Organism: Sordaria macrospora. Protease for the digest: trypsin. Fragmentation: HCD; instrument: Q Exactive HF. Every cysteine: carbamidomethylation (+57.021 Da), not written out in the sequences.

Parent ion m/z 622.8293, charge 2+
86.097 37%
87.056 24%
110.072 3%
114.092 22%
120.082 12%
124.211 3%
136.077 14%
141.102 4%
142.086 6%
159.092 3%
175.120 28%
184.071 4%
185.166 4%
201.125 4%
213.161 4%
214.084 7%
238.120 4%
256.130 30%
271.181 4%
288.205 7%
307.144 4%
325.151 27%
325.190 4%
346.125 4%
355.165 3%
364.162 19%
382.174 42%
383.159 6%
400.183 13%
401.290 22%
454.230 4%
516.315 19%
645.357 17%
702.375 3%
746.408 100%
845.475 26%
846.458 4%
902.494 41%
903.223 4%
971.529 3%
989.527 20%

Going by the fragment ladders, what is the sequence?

With m/z 622.8293 and charge 2+, the precursor has a neutral mass of 1243.644 Da.

We read the y series from the C-terminus, starting from water plus a proton (19.018):
y1 175.120: +156.102 = R
y2 288.205: +113.085 = L/I
y3 401.290: +113.085 = L/I
y4 516.315: +115.025 = D
y5 645.357: +129.042 = E
y6 746.408: +101.051 = T
y7 845.475: +99.067 = V
y8 902.494: +57.019 = G
y9 989.527: +87.033 = S
Last y -> MH+ (whole peptide): 255.12 = an unassigned stretch

We read the b series from the N-terminus, starting from a proton (1.007):
b1 142.086: +141.079 = L/I with the terminal +27.99
b2 256.130: +114.044 = N
b4 400.183: +144.053 = a gap that may be G + S (this step gives no order)

Peptide: (+27.99)-INSGVTEDLIR | calculated mass: 1243.641 Da. The steps do not tell L from I, so the letters chosen there are not shown by the ladders.

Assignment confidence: 0.90
Marked peaks:
175.120  y1
288.205  y2
401.290  y3
516.315  y4
645.357  y5
746.408  y6
845.475  y7
902.494  y8
989.527  y9
142.086  b1
256.130  b2
400.183  b4
271.181  y2-NH3
238.120  b2-H2O
325.151  b3-H2O
382.174  b4-H2O
383.159  b4-NH3
114.092  a1
201.125  internal-VT
346.125  internal-TED
86.097  Imm-L/I
87.056  Imm-N